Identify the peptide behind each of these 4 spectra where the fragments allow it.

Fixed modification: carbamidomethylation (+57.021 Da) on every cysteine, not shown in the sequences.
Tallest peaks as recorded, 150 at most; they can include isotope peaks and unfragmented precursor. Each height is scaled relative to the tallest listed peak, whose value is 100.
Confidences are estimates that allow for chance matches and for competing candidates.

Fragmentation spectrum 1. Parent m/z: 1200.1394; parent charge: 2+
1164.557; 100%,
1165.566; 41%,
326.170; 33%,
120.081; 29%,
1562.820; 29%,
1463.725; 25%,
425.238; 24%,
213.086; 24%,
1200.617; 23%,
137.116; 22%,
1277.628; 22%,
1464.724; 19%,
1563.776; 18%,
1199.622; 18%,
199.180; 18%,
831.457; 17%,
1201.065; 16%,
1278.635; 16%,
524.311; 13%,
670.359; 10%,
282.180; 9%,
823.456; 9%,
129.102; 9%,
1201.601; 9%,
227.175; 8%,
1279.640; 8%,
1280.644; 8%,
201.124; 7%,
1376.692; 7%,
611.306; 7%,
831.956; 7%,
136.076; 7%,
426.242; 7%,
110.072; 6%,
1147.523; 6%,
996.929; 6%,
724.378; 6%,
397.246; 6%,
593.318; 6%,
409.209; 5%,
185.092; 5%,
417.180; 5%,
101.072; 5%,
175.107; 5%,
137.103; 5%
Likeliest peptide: LIGEPDLVVSVIPNNSNENIPR[+10.0083]
Est. probability: 90%
Lower-ranked matches: none close
Formula: C98[13C]6H173N25[15N]4O35
Precursor mass error: -3.7 ppm
Intensity explained: 63%
Cleavages seen: 8 of 21
Protein: RecQ-mediated genome instability protein 1 (RMI1, Q9H9A7)
Location: 210-231
Taxon: Homo sapiens
Residues whose order the peaks leave open: G3-L7, P13-I20, P21-R22
Annotated peaks: 282.180 y2, 1164.557 y10, 1277.628 y11, 1376.692 y12, 1463.725 y13, 1562.820 y14, 831.457 y15++, 227.175 b2, 1147.523 y10-NH3, 199.180 a2, 185.092 internal PD-CO, 213.086 internal PD, 326.170 internal PDL, 425.238 internal PDLV, 426.242 internal PDLV 13C, 831.956 y15++ 13C, 1165.566 y10 13C, 1278.635 y11 13C, 1279.640 y11 13C2, 1280.644 y11 13C3, 1464.724 y13 13C

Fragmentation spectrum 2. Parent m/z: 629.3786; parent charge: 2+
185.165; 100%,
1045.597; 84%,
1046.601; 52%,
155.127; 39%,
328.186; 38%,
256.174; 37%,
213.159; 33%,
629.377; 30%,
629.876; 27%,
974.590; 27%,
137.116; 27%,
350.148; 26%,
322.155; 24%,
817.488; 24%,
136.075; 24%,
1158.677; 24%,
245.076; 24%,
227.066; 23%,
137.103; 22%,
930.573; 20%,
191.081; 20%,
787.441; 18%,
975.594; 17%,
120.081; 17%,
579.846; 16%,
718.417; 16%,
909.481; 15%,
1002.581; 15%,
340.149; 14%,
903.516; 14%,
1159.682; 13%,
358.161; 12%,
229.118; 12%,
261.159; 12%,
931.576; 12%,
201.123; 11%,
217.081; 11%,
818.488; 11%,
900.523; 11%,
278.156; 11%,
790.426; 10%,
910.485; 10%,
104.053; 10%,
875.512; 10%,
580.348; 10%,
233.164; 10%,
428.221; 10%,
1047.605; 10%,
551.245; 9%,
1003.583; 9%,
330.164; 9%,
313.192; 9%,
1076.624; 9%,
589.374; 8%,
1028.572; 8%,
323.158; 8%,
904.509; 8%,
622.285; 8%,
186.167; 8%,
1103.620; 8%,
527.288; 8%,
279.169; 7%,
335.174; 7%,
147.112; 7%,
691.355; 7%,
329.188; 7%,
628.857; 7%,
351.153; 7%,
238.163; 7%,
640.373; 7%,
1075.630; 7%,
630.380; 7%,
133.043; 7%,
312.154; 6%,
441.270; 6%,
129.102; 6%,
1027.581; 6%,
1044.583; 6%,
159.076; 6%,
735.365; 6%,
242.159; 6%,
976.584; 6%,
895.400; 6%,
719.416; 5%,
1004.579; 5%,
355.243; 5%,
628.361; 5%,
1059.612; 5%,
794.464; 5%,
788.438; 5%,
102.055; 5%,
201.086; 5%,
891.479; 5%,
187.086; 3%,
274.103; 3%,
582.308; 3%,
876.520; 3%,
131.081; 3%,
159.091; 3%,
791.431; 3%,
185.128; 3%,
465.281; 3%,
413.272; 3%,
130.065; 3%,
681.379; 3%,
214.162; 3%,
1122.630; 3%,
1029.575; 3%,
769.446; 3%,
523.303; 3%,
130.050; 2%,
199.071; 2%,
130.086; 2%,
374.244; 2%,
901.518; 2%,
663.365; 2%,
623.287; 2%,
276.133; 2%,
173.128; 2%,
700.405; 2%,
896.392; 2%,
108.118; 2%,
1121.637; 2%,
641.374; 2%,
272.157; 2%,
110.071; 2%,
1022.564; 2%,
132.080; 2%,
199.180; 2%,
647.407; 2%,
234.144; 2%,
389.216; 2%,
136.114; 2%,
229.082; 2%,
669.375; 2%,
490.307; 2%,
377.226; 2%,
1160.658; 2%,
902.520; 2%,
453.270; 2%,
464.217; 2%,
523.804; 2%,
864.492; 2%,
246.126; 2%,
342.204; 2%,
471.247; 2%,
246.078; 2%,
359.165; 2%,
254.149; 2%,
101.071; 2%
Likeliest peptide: unassigned

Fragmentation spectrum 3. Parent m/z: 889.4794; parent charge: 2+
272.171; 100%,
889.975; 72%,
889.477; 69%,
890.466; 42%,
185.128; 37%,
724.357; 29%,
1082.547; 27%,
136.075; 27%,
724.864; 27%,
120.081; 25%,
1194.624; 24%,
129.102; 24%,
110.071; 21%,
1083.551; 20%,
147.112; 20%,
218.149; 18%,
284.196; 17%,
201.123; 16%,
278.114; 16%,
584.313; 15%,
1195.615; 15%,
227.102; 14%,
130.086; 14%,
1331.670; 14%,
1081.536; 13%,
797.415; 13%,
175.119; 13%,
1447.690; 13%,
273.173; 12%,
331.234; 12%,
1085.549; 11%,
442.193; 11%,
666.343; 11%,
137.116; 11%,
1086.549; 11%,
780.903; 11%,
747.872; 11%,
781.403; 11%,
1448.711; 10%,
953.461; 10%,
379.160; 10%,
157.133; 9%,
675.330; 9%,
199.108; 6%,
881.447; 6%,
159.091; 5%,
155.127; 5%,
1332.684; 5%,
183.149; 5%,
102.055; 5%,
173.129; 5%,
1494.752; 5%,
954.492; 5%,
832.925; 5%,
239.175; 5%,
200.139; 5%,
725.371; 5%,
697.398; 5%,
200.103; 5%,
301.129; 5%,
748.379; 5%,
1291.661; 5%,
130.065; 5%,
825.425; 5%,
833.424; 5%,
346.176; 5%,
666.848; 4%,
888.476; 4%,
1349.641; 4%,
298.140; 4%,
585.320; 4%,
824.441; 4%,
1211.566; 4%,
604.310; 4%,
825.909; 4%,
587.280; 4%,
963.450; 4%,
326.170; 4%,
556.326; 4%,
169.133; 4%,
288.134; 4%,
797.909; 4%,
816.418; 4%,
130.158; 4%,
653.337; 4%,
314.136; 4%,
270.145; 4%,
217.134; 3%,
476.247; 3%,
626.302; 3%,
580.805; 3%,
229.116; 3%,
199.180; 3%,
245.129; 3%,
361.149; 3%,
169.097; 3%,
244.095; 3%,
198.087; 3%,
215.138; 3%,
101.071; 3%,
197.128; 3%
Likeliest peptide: IAVYHLQELASAELAK + a sodium ion in place of a proton (+21.982 Da) (site open)
Est. probability: 90%
Lower-ranked matches: none close
Protein: Zinc finger protein 512 (ZNF512, Q96ME7)
Location: 345-360
Taxon: Homo sapiens
Annotated peaks: 147.112 y1, 218.149 y2, 331.234 y3, 824.441 y8, 1081.536 y10, 1194.624 y11, 1331.670 y12, 666.343 y12++, 1494.752 y13, 747.872 y13++, 797.415 y14++, 832.925 y15++, 185.128 b2, 284.196 b3, 584.313 b5, 697.398 b6, 954.492 b8, 1447.690 b13, 724.357 b13++, 780.903 b14++, 816.418 b15++, 129.102 y1-H2O, 130.086 y1-NH3, 200.139 y2-H2O, 201.123 y2-NH3, 157.133 a2, 301.129 internal YH, 101.071 imm. Q, 102.055 imm. E, 110.071 imm. H, 136.075 imm. Y, 585.320 b5 13C, 666.848 y12++ 13C, 724.864 b13++ 13C, 725.371 b13++ 13C2, 748.379 y13++ 13C, 781.403 b14++ 13C, 833.424 y15++ 13C, 1332.684 y12 13C

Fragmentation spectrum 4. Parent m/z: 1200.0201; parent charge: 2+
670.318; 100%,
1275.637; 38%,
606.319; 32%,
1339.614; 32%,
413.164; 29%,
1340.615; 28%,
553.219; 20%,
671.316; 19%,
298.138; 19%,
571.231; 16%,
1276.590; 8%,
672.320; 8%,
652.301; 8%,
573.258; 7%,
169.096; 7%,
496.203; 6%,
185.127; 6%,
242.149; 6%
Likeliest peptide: SEDGTPAEDGTPAATGGSQPPSM[+15.9949]GR[+10.0083]
Est. probability: 55%
Lower-ranked matches: none close
Annotated peaks: 185.127 y1, 242.149 y2, 573.258 y5, 670.318 y6, 1339.614 y14, 606.319 y6-CH4SO, 652.301 y6-H2O, 169.096 internal PA, 298.138 internal PAE, 413.164 internal PAED, 571.231 internal PAEDGT, 671.316 y6 13C, 672.320 y6 13C2, 1340.615 y14 13C

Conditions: The sample derives from Homo sapiens. Conditions of this sample: strain: HEK293T; material: nuclear extract pull-down; extract: mononucleosome pull-down, in-gel digest; bait: H2AK119ub1 mononucleosome and unmodified H2A mononucleosome mixed. The protease used was trypsin. MS instrument: Q Exactive | fragmentation: HCD.